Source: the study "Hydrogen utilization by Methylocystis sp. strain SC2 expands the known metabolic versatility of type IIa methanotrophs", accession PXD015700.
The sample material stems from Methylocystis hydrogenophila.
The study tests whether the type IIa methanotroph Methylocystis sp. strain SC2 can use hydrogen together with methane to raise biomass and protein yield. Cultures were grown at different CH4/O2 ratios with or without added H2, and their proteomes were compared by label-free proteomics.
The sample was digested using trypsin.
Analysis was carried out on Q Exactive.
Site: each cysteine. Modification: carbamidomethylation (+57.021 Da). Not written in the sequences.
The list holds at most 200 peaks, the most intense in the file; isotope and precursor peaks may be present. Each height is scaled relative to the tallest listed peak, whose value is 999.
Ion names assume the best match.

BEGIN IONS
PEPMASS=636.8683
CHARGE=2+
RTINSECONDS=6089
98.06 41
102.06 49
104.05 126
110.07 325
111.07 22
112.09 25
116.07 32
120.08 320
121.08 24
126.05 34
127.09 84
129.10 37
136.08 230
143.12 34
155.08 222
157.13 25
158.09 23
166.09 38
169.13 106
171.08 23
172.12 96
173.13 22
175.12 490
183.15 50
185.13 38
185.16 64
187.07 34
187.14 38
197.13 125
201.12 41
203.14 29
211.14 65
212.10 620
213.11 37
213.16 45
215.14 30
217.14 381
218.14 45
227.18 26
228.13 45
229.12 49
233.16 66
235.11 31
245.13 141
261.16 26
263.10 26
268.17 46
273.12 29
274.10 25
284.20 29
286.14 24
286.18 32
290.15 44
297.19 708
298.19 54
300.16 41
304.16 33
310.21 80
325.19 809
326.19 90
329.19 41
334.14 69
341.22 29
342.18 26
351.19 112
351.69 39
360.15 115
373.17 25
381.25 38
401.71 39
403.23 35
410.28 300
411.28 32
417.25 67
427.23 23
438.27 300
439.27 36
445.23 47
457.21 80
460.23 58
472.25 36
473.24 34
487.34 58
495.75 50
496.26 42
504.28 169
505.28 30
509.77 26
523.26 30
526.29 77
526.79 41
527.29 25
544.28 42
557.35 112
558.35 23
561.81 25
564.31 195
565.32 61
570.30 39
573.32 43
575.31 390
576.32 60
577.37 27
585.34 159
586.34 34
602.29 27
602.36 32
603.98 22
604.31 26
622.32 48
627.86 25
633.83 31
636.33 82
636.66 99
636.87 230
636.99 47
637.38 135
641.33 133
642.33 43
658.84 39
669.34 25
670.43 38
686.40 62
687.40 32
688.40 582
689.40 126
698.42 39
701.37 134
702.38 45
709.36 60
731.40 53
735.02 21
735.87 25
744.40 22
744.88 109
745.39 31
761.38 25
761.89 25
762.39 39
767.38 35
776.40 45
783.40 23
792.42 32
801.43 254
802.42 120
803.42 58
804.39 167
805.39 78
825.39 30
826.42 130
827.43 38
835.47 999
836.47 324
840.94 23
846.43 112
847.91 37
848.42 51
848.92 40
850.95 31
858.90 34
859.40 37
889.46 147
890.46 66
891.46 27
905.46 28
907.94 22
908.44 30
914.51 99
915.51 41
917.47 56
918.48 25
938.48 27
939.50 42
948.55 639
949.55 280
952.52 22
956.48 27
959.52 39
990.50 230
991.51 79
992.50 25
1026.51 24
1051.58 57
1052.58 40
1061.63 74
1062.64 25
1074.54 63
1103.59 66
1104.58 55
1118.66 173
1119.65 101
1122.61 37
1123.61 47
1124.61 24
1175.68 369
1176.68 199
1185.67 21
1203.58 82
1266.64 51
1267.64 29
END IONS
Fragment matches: 175.12 = y1 | 290.15 = y2 | 403.23 = y3 | 504.28 = y4 | 575.31 = y5 | 688.40 = y6 | 835.47 = y7 | 948.55 = y8 | 1061.63 = y9 | 1118.66 = y10 | 1175.68 = y11 | 155.08 = b2 | 212.10 = b3 | 325.19 = b4 | 438.27 = b5 | 585.34 = b6 | 698.42 = b7 | 158.09 = y1-NH3 | 273.12 = y2-NH3 | 127.09 = a2 | 297.19 = a4 | 410.28 = a5 | 557.35 = a6 | 670.43 = a7 | 627.86 = parent-H2O 2+ | 636.87 = parent 2+ | 157.13 = int LA-CO | 185.13 = int LA | 187.14 = int TI-CO | 197.13 = int TI-H2O | 201.12 = int ID-CO | 215.14 = int TI | 227.18 = int LL | 228.13 = int GGL | 229.12 = int ID | 233.16 = int LF-CO | 261.16 = int LF | 268.17 = int LAT-H2O | 284.20 = int GLL | 286.18 = int LAT | 341.22 = int GGLL | 112.09 = R-NH3 immonium | 120.08 = F immonium | 121.08 = F immonium M+1 | 213.11 = b3 M+1 | 298.19 = a4 M+1 | 326.19 = b4 M+1 | 411.28 = a5 M+1 | 439.27 = b5 M+1 | 505.28 = y4 M+1 | 558.35 = a6 M+1 | 576.32 = y5 M+1 | 586.34 = b6 M+1 | 689.40 = y6 M+1 | 836.47 = y7 M+1 | 949.55 = y8 M+1 | 1062.64 = y9 M+1 | 1119.65 = y10 M+1 | 1176.68 = y11 M+1
Top hit: PGGLLFLATIDR [50%]; alternatively PGGLIFLATIDR [50%]
Mass alone cannot separate the I and L versions.